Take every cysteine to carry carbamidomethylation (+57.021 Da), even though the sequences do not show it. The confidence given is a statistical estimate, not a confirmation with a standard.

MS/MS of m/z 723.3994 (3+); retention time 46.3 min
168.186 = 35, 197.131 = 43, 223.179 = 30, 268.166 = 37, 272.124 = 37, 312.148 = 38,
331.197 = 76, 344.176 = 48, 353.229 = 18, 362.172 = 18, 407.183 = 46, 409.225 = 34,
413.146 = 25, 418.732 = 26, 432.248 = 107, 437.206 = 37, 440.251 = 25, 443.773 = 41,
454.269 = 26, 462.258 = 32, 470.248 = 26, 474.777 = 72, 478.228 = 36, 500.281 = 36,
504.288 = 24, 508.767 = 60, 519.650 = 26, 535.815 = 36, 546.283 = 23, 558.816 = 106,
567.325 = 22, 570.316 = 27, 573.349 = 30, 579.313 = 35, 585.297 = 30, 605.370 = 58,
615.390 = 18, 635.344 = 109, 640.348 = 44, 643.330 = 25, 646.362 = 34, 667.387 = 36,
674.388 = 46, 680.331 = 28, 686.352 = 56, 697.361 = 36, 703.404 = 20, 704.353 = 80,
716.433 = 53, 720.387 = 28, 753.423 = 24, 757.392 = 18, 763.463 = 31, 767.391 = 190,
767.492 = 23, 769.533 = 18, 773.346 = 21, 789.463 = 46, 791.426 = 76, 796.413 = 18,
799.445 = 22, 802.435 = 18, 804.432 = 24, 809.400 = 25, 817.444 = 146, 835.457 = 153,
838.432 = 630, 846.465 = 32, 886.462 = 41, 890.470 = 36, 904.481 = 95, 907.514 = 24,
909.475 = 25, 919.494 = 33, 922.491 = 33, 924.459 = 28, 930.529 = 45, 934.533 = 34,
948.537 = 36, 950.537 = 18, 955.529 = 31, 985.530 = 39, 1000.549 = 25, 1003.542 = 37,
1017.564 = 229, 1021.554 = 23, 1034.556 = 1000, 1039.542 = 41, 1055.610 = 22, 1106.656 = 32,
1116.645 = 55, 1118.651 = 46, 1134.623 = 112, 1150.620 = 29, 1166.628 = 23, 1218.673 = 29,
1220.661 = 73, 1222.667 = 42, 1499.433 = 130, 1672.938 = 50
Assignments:
- y3 +PSK, 331.197
- y4 +T, 432.248
- y5 +F, 579.313
- y7 +ST, 767.391
- y8 +A, 838.432
- y10 +PV, 1034.556
- y11^2 +V, 567.325
- y12 +S, 1220.661
- b3 +ETI, 344.176
- b5 +KY, 635.344
- b7 +SI, 835.457
- b8 +L, 948.537
- b8^2, 474.777
- b10 +SV, 1134.623
- b17^2, 919.494
- y10-H2O^2, 508.767
- y17-NH3^2, 904.481
- b4-H2O, 454.269
- b6-H2O, 704.353
- b7-H2O, 817.444
- b7-H2O^2, 409.225
- b8-H2O, 930.529
- b9-H2O, 1017.564
- b10-H2O, 1116.645
- b10-H2O^2, 558.816
- PVA internal, 268.166
- STFT internal, 437.206
Possible identities:
#1 ETIKYSILSVPVASTFTPSK [very high]
PTMs: none | Chemical formula: C100H162N22O31 | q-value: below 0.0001 | Observed mass: 2167.176 Da

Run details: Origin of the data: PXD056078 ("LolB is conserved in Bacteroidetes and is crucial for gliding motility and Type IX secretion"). The sample is from Flavobacterium johnsoniae. The sample was digested using trypsin. Source instrument: timsTOF Pro.